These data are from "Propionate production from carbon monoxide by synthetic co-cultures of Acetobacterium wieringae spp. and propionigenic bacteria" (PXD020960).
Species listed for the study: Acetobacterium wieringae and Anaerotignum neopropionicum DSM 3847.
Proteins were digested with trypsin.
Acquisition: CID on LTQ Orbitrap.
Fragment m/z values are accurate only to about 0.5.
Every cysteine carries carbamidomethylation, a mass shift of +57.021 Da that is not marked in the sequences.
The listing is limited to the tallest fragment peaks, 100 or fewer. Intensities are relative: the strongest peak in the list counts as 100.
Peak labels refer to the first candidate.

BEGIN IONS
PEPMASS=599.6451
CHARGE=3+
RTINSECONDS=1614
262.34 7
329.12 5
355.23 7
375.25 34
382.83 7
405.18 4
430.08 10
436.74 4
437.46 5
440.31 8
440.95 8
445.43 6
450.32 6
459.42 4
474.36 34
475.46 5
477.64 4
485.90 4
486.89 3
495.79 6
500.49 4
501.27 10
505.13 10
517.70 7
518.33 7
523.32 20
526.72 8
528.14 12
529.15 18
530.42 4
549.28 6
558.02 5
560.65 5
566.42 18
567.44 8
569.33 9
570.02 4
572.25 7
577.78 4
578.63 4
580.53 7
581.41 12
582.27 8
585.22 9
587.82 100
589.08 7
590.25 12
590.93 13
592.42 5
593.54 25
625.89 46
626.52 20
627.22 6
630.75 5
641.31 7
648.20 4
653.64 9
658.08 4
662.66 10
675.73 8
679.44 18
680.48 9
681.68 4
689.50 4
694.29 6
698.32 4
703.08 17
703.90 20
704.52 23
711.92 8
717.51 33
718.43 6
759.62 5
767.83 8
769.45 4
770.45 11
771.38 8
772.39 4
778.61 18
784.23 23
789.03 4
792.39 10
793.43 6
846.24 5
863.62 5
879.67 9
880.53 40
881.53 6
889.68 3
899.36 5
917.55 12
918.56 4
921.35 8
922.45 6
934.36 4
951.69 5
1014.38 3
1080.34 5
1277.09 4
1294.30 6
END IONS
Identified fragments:
mz,ion
880.53,y7+
375.25,y3+
474.36,y4+
717.51,y6+
778.61,y14++
703.08,b13-H2O++
581.41,b6-NH3+
917.55,b9+
662.66,b12++
711.92,b13++
262.34,y2+
881.53,y7+ 13C
718.43,y6+ 13C
951.69,y8+
475.46,y4+ 13C
459.42,b9++
918.56,b9+ 13C
Peptide call: LKLGADM(+15.99)TAYNEVLSR
How sure: 0.99
Modifications: oxidation on M7; Chemical formula: C77H129N21O26S; Precursor mass error: -0.2 ppm; Cleavages seen: 7 of 15; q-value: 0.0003; Protein: Ig domain-containing protein (FXB42_07885, A0A5D0WN88); Protein positions: 907-922; Species: Acetobacterium wieringae